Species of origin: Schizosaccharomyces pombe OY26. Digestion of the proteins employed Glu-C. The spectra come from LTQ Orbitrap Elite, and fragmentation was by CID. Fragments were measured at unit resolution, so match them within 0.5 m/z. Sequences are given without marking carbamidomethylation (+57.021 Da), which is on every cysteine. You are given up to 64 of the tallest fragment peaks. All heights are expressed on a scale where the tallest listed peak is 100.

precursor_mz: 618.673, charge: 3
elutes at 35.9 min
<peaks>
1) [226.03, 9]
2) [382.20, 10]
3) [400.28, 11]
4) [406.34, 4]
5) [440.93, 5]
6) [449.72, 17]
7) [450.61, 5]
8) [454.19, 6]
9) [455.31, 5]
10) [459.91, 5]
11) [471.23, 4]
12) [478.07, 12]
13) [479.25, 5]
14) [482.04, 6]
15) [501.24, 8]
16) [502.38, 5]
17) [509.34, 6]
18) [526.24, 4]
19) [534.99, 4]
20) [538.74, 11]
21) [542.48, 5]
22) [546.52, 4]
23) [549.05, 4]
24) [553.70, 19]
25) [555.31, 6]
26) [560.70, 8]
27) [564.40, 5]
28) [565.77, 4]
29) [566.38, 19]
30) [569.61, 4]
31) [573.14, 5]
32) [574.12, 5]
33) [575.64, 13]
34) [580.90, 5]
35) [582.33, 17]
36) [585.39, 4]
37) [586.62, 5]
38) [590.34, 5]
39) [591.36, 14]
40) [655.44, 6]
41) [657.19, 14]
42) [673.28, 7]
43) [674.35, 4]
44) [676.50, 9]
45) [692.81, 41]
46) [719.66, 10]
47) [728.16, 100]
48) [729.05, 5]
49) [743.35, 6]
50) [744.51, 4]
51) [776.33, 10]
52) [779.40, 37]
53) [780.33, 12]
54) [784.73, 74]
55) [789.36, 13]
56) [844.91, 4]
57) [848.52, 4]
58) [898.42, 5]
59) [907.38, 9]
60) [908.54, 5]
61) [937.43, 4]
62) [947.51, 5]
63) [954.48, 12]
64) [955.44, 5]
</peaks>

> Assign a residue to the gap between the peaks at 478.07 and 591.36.
Gap of 113.29 observed, consistent with residue mass 113.08 for leucine or isoleucine (L/I).

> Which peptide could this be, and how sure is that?
ASKLAAYNKKSTISSRE (firm, 99%)

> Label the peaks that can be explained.
478.07 [y4] | 591.36 [y5] | 779.40 [y7] | 907.38 [y8] | 575.64 [y10 2+] | 657.19 [y11 2+] | 692.81 [y12 2+] | 728.16 [y13 2+] | 784.73 [y14 2+] | 848.52 [y15 2+] | 400.28 [b4] | 471.23 [b5] | 542.48 [b6] | 947.51 [b9] | 538.74 [b10 2+] | 582.33 [b11 2+] | 776.33 [b15 2+] | 382.20 [b4-H2O] | 566.38 [y15 3+ or y10-H2O 2+] | 479.25 [y4 iso1] | 780.33 [y7 iso1] | 908.54 [y8 iso1]

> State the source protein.
Histone H2B-alpha (htb1, P04913), residues 77 to 93.

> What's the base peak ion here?
The signal at m/z 728.16 is annotated y13 2+: the last 13 residues (AAYNKKSTISSRE), charge 2+.

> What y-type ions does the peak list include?
y4, y5, y7, y8, y10, y11, y12, y13, y14 and y15.

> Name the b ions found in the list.
b4, b5, b6, b9, b10, b11 and b15.